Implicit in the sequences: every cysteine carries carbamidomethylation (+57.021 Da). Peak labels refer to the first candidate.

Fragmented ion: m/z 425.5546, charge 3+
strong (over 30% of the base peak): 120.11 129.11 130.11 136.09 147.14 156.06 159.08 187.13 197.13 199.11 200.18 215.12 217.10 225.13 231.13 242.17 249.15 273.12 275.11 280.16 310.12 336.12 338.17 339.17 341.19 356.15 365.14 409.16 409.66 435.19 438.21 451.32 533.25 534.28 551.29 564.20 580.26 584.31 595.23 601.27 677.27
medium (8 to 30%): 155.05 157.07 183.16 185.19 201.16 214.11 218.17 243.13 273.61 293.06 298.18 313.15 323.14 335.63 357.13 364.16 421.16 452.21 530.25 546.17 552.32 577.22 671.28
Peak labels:
- y1 +H, 156.06
- y2 +H, 293.06
- y3 +A, 364.16
- y4 +A, 435.19
- y5 +E, 564.20
- y6 +L, 677.27
- b2 +QL, 242.17
- b7^2+, 421.16
- y2-H2O, 275.11
- y5-H2O^2+, 273.61
- a2, 214.11
- b3 or b6^2+, 356.15
Peptide: QLNIELEAAHH
Reliability: 99%
Other possibilities: -
Mods: none; Molecular formula: C55H87N17O18; Calculated mass: 1273.6415 Da; Precursor mass error: +0.4 ppm; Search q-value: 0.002; From protein: Nicotinamide phosphoribosyltransferase (NAMPT, P43490); Residues: 481-491; Taxon: Homo sapiens; Termini: one end was not made by the enzyme; Residues whose order the peaks leave open: Q1-L2, N3-E5

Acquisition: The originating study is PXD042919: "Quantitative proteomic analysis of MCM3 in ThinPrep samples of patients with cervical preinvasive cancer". The sample was obtained from Homo sapiens. Sample conditions: material: cervical cytology cells (ThinPrep liquid-based sample); method: Orbitrap Fusion Lumos, DDA. Digestion of the proteins employed trypsin. Fragment m/z values are accurate only to about 0.5.